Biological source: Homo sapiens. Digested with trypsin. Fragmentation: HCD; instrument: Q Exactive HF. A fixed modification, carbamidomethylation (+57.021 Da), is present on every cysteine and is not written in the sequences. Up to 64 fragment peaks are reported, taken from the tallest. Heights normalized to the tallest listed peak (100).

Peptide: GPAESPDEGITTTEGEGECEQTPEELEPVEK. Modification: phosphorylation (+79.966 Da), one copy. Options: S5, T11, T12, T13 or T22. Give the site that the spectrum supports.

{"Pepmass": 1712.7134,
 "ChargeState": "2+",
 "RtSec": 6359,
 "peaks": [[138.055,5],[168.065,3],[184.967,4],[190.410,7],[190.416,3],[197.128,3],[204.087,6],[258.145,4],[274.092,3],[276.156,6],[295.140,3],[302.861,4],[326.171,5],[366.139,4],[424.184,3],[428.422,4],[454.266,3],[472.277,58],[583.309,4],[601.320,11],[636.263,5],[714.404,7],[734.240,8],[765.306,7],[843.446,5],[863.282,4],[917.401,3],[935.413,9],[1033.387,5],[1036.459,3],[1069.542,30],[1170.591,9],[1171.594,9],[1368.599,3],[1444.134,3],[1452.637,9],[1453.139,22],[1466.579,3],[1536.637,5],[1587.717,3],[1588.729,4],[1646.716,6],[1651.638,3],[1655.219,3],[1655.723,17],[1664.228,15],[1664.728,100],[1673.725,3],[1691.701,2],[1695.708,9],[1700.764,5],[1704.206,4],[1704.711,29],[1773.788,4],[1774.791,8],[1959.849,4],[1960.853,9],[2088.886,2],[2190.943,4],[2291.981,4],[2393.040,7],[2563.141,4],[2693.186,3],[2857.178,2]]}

Position of the modification: S5. Written out: GPAES[+79.9663]PDEGITTTEGEGECEQTPEELEPVEK. For b7 at 734.240, b8 at 863.282 and b10 at 1033.387, S5 gives a match and placement on T11 gives none. What is seen for b7 at 734.240, b8 at 863.282 and b10 at 1033.387 fits S5 and does not fit T12. Looking at b7 at 734.240, b8 at 863.282 and b10 at 1033.387, the match is with S5, not with T13.

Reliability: near certain, 99%
Matched peaks: 258.145 = y2-H2O, 276.156 = y2, 326.171 = int(EPV), 424.184 = b5-H3PO4, 454.266 = y4-H2O, 472.277 = y4, 583.309 = y5-H2O, 601.320 = y5, 636.263 = b7-H3PO4, 714.404 = y6, 734.240 = b7, 765.306 = b8-H3PO4, 843.446 = y7, 863.282 = b8, 935.413 = b10-H3PO4, 1033.387 = b10, 1036.459 = b11-H3PO4, 1069.542 = y9, 1170.591 = y10, 1171.594 = y10 13C, 1587.717 = y13, 1588.729 = y13 13C, 1651.638 = b16, 1704.206 = prec-NH3 2+, 1773.788 = y15, 1774.791 = y15 13C, 1959.849 = y17, 1960.853 = y17 13C, 2088.886 = y18